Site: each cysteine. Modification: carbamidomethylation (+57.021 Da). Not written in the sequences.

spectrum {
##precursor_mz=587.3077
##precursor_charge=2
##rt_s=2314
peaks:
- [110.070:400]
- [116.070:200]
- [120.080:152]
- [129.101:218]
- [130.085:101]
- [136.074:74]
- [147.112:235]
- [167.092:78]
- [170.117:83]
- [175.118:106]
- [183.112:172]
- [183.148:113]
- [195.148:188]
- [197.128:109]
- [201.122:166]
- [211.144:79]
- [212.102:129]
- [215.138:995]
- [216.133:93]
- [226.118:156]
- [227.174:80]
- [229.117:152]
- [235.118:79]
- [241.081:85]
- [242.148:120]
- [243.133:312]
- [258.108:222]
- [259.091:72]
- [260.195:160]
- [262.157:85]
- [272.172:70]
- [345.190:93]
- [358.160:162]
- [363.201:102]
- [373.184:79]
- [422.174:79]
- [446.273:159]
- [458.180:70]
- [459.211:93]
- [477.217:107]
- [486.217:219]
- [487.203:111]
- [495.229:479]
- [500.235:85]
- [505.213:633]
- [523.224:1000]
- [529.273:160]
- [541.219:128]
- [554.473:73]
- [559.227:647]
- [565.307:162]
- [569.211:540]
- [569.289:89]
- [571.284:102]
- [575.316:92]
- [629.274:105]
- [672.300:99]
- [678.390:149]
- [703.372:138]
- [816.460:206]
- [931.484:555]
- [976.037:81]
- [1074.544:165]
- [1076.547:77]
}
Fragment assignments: 215.14 = a2; 931.48 = y7; 243.13 = b2; 147.11 = y1; 486.22 = int(DIQE); 129.10 = y1-18; 816.46 = y6; 1074.54 = y8; 358.16 = b3; 260.20 = y2; 446.27 = y3; 703.37 = y5; 130.09 = y1-17; 575.32 = y4; 500.24 = int(E(me)DIQ)
Peptide: VE(me)DIQEWLK
Conf.: highly likely
Elemental formula: C54H84N12O17 | Theoretical neutral mass: 1172.6077 Da | Error: -5.9 ppm | Intensity explained: 31% | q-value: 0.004 | Precursor neutral mass: 1172.601 Da

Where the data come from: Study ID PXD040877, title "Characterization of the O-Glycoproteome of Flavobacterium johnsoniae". The sample was obtained from Flavobacterium johnsoniae UW101. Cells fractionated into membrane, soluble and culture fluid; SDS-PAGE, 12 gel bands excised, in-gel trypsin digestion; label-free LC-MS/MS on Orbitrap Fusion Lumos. Experimental condition: strain: UW101; material: soluble fraction; extract: SDS-PAGE gel bands, trypsin digest. enzyme=trypsin. Instrument: Orbitrap Fusion Lumos.